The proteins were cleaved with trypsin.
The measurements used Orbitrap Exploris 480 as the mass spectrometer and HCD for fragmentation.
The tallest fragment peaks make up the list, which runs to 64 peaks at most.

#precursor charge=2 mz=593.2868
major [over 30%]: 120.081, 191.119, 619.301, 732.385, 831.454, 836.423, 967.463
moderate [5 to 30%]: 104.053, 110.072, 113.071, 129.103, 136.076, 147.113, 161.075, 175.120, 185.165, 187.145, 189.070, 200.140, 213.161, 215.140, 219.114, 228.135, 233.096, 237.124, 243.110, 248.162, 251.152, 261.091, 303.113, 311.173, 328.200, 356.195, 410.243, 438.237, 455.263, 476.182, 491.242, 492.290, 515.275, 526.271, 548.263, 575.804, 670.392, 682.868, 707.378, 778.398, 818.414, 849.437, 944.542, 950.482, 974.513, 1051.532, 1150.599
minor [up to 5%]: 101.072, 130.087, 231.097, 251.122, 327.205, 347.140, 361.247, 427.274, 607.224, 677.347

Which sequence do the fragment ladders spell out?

The 2+ precursor ion, m/z 593.2868, has neutral mass 1184.559 Da.

y ions read from the C-terminal end; the starting point is water plus a proton (19.018):
y1 147.113: +128.095 = K
y2 248.162: +101.049 = T
y3 361.247: +113.085 = L/I
y4 492.290: +131.043 = M
y6 707.378: +215.088 = a gap (could be N + T, or Q + S, in either order)
y7 836.423: +129.045 = E
y8 967.463: +131.040 = M
Spacing between the final y ion and MH+: 218.10 = a gap (could be A + F, in either order)

Reading, N- to C-terminus: [218.10]ME[215.088]MLTK (unresolved stretches are given as masses). I and L are not distinguished.

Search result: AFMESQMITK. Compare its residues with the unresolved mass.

Gap 218.10 -> AF (218.106)
Gap 215.088 -> SQ (215.091)
Its calculated mass is 1184.557 Da, and the precursor gives 1184.559.

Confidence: 99%
Annotation: y1 147.113 | y2 248.162 | y3 361.247 | y4 492.290 | y6 707.378 | y7 836.423 | y8 967.463 | b2 219.114 | y1-H2O 129.103 | y1-NH3 130.087 | y7-H2O 818.414 | a2 191.119 | internal SQM 347.140 | internal MESQ 476.182 | immonium Q 101.072 | immonium M 104.053 | immonium F 120.081
Likely interfering peptide: GANLVIAGGMGAR (2+, m/z 593.82): y1 175.120 | b3 243.110 | b4 356.195 | b5 455.263 | y5 491.242 | y6 548.263 | y7 619.301 | y8 732.385 | y9 831.454 | y10 944.542